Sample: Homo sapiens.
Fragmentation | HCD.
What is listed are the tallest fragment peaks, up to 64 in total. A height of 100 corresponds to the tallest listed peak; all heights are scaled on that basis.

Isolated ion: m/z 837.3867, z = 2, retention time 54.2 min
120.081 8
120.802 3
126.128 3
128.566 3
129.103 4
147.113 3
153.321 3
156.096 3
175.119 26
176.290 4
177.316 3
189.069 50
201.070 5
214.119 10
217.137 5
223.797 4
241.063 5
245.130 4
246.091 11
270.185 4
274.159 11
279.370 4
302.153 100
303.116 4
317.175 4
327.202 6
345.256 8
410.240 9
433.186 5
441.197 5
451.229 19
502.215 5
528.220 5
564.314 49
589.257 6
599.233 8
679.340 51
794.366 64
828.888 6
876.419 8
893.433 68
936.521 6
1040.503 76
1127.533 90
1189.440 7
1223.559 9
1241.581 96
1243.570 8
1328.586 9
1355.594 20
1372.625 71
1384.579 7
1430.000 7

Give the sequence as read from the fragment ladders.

Precursor at m/z 837.3867 and 2+, hence neutral mass 1672.759 Da.

Beginning at water plus a proton (19.018), read the y ions from the C-terminus:
y1 175.119: +156.101 = R
y3 451.229: +276.110 = tentatively E + F, order unknown
y4 564.314: +113.085 = L/I
y5 679.340: +115.026 = D
y6 794.366: +115.026 = possibly D
y7 893.433: +99.067 = V
y8 1040.503: +147.070 = F
y9 1127.533: +87.030 = S
y10 1241.581: +114.048 = N
y11 1372.625: +131.044 = M
From the last y ion to the intact peptide (MH+): 301.14 = residues left unassigned

Stepping through the b ions from the N-terminus, beginning from a proton (1.007):
b2 189.069: +188.062 = tentatively G + M, or S + T, order unknown
b3 302.153: +113.084 = L/I

Putting the steps together: [gap 188.062]LMNSFV[gap 115.026]DL[gap 276.110]R. This is not a full sequence. Read L as L or I.

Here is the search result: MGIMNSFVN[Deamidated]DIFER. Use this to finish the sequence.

MG weighs 188.062, for the gap of 188.062.
N[Deamidated] weighs 115.027, for the gap of 115.026.
FE weighs 276.111, for the gap of 276.110.
Whole peptide: calculated 1672.759 Da, measured 1672.759.

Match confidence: secure
Matched peaks:
120.081	F immonium
175.119	y1
189.069	b2
217.137	int. IM-CO
245.130	int. IM
246.091	int. MN
274.159	a3
302.153	b3
451.229	y3
564.314	y4
679.340	y5
794.366	y6
876.419	y7-NH3
893.433	y7
1040.503	y8
1127.533	y9
1241.581	y10
1355.594	y11-NH3
1372.625	y11